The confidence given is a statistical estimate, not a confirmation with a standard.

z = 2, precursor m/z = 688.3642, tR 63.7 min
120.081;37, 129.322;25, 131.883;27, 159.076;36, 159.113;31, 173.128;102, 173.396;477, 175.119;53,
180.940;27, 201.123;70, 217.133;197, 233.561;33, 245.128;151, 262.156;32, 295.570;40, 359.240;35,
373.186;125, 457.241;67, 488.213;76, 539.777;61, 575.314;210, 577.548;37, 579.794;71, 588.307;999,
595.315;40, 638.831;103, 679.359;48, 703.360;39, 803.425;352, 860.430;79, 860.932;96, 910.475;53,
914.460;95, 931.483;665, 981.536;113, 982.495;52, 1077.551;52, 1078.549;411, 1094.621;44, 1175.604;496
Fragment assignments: 175.119 y1 +R, 359.240 y3 +AL, 575.314 y5 +SE, 803.425 y7 +DL, 931.483 y8 +Q, 1078.549 y9 +F, 539.777 y9^2, 1175.604 y10 +P, 588.307 y10^2, 638.831 y11^2 +T, 201.123 b2 +VT, 914.460 y8-NH3, 457.241 y8-H2O^2, 579.794 y10-NH3^2, 173.128 a2, 679.359 parent-H2O^2, 217.133 internal-PF-CO, 245.128 internal-PF, 373.186 internal-PFQ, 488.213 internal-PFQD, 120.081 immonium F
First choice: VTPFQDLSEALR 0.99
PTMs: none; Calculated monoisotopic mass: 1374.7143 Da; Explained intensity: 77%; Bond coverage: 8 of 11; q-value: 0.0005; Protein match: Ureidoglycolate lyase (FEAC_00460, A0A0D8FY25); Location: 24-35; Neutral mass: 1374.714 Da; Order taken from the database: D6-L7, S8-E9, A10-L11

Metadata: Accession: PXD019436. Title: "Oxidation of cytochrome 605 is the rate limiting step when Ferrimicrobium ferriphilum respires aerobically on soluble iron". The material is from Ferrimicrobium acidiphilum DSM 19497. Enzyme used for proteolysis: trypsin. Setup: Orbitrap Fusion, HCD.